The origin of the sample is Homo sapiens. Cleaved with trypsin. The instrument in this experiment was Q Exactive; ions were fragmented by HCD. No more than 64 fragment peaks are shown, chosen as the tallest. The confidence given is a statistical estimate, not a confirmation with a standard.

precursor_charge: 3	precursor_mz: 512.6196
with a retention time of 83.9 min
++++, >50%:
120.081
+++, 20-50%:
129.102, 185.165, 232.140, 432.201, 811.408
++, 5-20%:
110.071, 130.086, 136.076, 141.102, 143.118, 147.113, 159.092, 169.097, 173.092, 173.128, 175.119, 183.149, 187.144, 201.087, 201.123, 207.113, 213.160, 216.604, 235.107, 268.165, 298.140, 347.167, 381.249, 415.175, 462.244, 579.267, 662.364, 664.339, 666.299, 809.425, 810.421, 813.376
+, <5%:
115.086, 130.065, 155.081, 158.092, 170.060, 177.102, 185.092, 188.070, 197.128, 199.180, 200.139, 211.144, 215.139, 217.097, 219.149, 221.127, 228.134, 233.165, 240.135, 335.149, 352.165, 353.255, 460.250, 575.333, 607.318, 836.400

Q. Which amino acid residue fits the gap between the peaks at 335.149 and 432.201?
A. Spacing 97.052 -> proline (P), residue mass 97.053.

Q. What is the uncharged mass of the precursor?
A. Mass (neutral) 1534.837 Da, computed as (m/z − 1.00728) × 3.

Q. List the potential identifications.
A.
- KLPLGLTFSFPC[+57.0215]R: 0.99

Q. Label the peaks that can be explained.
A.
Imm-F	120.081
y1-NH3	158.092
y1	175.119
y3++	216.604
int PLG	268.165
y2	335.149
int LPLG	381.249
y3-NH3	415.175
y3	432.201
y4	579.267
y5	666.299
y6	813.376
Apparently also in the isolation window: AEAGVPAEFSIWTR, charge 3, m/z 511.93; its peaks: b2 201.087, y3 462.244, y4 575.333, y5 662.364, y6 809.425